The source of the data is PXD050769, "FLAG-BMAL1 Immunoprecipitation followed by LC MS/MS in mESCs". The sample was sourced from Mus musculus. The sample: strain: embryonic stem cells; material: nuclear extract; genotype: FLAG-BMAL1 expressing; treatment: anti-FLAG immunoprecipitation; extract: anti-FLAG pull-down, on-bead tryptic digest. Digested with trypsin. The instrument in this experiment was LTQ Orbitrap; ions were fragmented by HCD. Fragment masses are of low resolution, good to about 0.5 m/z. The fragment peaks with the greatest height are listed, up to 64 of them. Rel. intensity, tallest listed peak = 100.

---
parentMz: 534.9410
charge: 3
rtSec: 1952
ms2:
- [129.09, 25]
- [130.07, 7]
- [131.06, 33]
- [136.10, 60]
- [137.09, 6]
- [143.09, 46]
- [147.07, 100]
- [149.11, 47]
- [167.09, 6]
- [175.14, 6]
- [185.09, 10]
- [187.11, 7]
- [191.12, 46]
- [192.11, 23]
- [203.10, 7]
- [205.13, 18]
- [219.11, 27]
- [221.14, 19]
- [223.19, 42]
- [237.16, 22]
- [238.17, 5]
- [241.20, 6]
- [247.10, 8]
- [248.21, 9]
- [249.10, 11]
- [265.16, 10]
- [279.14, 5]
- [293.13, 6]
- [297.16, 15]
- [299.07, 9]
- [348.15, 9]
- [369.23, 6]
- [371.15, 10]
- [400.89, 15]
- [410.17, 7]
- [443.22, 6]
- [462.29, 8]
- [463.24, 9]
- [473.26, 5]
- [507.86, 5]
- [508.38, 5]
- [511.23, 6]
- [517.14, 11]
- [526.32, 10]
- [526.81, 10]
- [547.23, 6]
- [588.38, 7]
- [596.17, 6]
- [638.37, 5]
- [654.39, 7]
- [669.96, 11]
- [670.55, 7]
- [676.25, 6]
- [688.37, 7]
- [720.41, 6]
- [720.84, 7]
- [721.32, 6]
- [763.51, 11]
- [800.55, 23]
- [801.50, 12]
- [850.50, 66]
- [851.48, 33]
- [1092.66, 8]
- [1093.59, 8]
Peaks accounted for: {"129.09": "y1-H2O", "136.10": "Y immonium", "147.07": "y1", "237.16": "a2", "247.10": "b2-H2O", "265.16": "b2", "400.89": "y7++", "443.22": "y4-NH3", "508.38": "b8++", "511.23": "b4", "588.38": "y5", "669.96": "y11++", "800.55": "y7", "801.50": "y7 isotope", "1092.66": "y9"}
Ranking:
* YTM[Oxidation]VYEPDKTLVK 99%
Modifications: oxidation on M3; Molecular formula: C73H115N15O23S; Monoisotopic mass: 1601.8011 Da; Protein's organism: Mus musculus